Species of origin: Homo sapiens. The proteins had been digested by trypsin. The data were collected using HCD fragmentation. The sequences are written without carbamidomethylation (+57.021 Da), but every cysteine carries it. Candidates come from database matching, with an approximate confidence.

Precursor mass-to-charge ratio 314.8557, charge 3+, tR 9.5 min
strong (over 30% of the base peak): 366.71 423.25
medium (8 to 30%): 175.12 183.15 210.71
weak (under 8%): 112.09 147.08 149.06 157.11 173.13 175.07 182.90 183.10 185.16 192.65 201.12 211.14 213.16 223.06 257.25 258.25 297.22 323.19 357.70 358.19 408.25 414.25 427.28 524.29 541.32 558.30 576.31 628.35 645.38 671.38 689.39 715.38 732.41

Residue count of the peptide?
Number of residues: 8.

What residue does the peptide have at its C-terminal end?
Arginine [R].

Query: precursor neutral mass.
Mass (neutral) 941.545 Da, computed as (m/z − 1.00728) × 3.

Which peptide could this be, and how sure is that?
PLSSNLRR, secure, 98%

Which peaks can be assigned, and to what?
112.09	Imm-R-NH3
147.08	SS-CO internal
157.11	y1-H2O
173.13	LS-CO internal
175.07	SS internal
175.12	y1
183.15	a2
201.12	LS internal
211.14	b2
323.19	y5^2+
357.70	y6-H2O^2+
358.19	y6-NH3^2+
366.71	y6^2+
414.25	y7-H2O^2+
423.25	y7^2+
427.28	y3-NH3
541.32	y4-NH3
628.35	y5-NH3
645.38	y5
715.38	y6-NH3
732.41	y6

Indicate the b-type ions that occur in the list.
b2.

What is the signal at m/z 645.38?
m/z 645.38 is y5: the last 5 residues (SNLRR), charge 1+.

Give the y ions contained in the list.
y1, y5, y6 and y7.